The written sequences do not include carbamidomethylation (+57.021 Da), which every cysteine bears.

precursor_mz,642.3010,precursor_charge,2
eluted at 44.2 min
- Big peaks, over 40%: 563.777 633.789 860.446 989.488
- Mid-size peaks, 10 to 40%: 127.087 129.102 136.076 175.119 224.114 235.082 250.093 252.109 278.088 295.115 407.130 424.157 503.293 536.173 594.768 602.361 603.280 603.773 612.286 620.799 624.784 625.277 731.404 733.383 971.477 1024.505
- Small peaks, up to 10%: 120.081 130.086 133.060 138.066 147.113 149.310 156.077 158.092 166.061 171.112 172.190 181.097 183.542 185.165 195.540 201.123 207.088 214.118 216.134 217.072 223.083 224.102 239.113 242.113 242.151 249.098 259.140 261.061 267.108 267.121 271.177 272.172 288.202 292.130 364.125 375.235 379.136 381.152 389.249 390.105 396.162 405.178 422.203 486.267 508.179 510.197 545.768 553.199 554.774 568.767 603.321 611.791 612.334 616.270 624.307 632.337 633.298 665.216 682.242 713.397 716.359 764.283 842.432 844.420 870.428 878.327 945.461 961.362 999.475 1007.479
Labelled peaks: 175.119 = y1 +R, 288.202 = y2 +L, 389.249 = y3 +T, 503.293 = y4 +N, 602.361 = y5 +V, 731.404 = y6 +E, 860.446 = y7 +E, 989.488 = y8 +E, 563.777 = y9²⁺ +H, 295.115 = b2 +[+43.0058]-NH, 424.157 = b3 +E, 553.199 = b4 +E, 682.242 = b5 +E, 158.092 = y1-NH3, 271.177 = y2-NH3, 486.267 = y4-NH3, 713.397 = y6-H2O, 842.432 = y7-H2O, 971.477 = y8-H2O, 554.774 = y9-H2O²⁺, 278.088 = b2-NH3, 407.130 = b3-NH3, 536.173 = b4-NH3, 665.216 = b5-NH3, 764.283 = b6-NH3, 878.327 = b7-NH3, 267.121 = a2, 396.162 = a3, 633.298 = p-H2O²⁺, 633.789 = p-NH3²⁺, 214.118 = internal VN, 239.113 = internal HE-CO, 249.098 = internal HE-H2O, 267.108 = internal HE
Top candidate: [+43.0058]-NHEEEVNTLR (prob. 90%)
Mods: carbamylation on the N-terminus
Calculated monoisotopic mass: 1282.5902 Da
Matched intensity: 61%
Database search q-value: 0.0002
Organism: Homo sapiens
Measured neutral mass: 1282.587 Da

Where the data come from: Sample organism: Homo sapiens. Sample details: strain: LX-2; material: hepatic stellate cells (live-cell labeling); comparison: 20 µM DP-PT probe versus 20 µM DP-PT probe plus 100 µM DP. Peptides were generated by digestion with trypsin. Peptides were fragmented with HCD and the spectra were recorded on Q Exactive.